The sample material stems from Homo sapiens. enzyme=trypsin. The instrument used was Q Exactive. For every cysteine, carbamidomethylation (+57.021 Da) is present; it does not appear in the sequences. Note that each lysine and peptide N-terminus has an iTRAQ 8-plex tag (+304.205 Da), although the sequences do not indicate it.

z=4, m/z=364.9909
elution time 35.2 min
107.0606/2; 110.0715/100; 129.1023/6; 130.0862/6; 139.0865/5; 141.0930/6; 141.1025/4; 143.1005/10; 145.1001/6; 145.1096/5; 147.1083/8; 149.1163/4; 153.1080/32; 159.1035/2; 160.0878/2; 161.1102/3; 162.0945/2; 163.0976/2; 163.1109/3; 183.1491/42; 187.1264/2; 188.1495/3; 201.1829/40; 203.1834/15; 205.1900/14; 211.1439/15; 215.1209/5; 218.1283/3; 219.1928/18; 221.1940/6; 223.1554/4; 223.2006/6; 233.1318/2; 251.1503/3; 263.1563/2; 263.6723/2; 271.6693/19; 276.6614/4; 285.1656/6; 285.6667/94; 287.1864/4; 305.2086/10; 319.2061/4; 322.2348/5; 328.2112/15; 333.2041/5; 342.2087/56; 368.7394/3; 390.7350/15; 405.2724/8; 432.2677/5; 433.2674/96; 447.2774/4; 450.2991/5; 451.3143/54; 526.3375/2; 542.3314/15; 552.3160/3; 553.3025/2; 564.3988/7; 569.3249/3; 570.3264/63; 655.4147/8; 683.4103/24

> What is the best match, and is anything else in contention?
QHLPLIK 0.99

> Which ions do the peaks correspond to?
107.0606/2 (?); 110.0715/100 (H immonium); 129.1023/6 (?); 130.0862/6 (?); 139.0865/5 (?); 141.0930/6 (?); 141.1025/4 (?); 143.1005/10 (?); 145.1001/6 (?); 145.1096/5 (?); 147.1083/8 (?); 149.1163/4 (?); 153.1080/32 (?); 159.1035/2 (?); 160.0878/2 (?); 161.1102/3 (?); 162.0945/2 (?); 163.0976/2 (?); 163.1109/3 (?); 183.1491/42 (internal LP-CO); 187.1264/2 (?); 188.1495/3 (?); 201.1829/40 (?); 203.1834/15 (?); 205.1900/14 (?); 211.1439/15 (internal LP); 215.1209/5 (?); 218.1283/3 (?); 219.1928/18 (?); 221.1940/6 (?); 223.1554/4 (internal HL-CO); 223.2006/6 (?); 233.1318/2 (?); 251.1503/3 (internal HL); 263.1563/2 (?); 263.6723/2 (?); 271.6693/19 (?); 276.6614/4 (b2-H2O++); 285.1656/6 (?); 285.6667/94 (b2++); 287.1864/4 (?); 305.2086/10 (whole tag); 319.2061/4 (?); 322.2348/5 (?); 328.2112/15 (?); 333.2041/5 (b3-H2O++); 342.2087/56 (b3++); 368.7394/3 (?); 390.7350/15 (b4++); 405.2724/8 (a1); 432.2677/5 (?); 433.2674/96 (b1); 447.2774/4 (b5++); 450.2991/5 (?); 451.3143/54 (y1); 526.3375/2 (?); 542.3314/15 (a2); 552.3160/3 (b2-H2O); 553.3025/2 (b2-NH3); 564.3988/7 (y2); 569.3249/3 (?); 570.3264/63 (b2); 655.4147/8 (a3); 683.4103/24 (b3)

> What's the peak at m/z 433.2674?
Assignment for m/z 433.2674: b1, i.e. the first residue (Q), charge 1+.